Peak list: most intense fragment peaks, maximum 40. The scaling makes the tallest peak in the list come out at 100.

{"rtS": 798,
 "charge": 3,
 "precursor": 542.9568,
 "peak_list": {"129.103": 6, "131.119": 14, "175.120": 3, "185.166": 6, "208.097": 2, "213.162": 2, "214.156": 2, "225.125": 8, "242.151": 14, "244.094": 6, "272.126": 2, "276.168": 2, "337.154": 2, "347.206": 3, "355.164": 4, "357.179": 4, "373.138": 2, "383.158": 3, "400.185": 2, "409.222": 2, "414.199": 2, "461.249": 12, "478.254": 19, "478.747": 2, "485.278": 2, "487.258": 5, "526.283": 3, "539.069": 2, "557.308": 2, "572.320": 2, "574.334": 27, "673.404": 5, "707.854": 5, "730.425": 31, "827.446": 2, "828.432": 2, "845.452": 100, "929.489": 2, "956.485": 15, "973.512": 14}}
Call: VIDQELGSNVGDRKP
ID confidence: high
Calculated monoisotopic mass: 1625.8373 Da
Precursor error: +6.9 ppm
Share of listed intensity explained: 10%
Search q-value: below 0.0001
Protein's organism: Acididesulfobacillus acetoxydans
Ion assignments: 185.166 (a(2)+), 213.162 (b(2)+), 572.320 (y(5)+), 707.854 (y(13)++), 929.489 (y(9)+), 956.485 (b(9)+)
Further peaks fit a co-eluting peptide: IQDGVLNATR [z=2] - 175.120 (y(1)+), 242.151 (b(2)+), 276.168 (y(2)+), 347.206 (y(3)+), 357.179 (b(3)+), 414.199 (b(4)+), 461.249 (y(4)+), 574.334 (y(5)+), 673.404 (y(6)+), 730.425 (y(7)+), 845.452 (y(8)+), 973.512 (y(9)+)

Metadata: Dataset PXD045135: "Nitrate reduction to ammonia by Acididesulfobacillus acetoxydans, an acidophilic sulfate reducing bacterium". Material from Acididesulfobacillus acetoxydans was analysed. Conditions of this sample: strain: DSM 29876; material: cells; medium: anoxic basal medium with glycerol and yeast extract; time: mid-exponential phase; treatment: nitrate as electron acceptor (20 mM nitrate). The digestion used trypsin. Acquisition details: instrument Orbitrap Exploris 480, fragmentation HCD.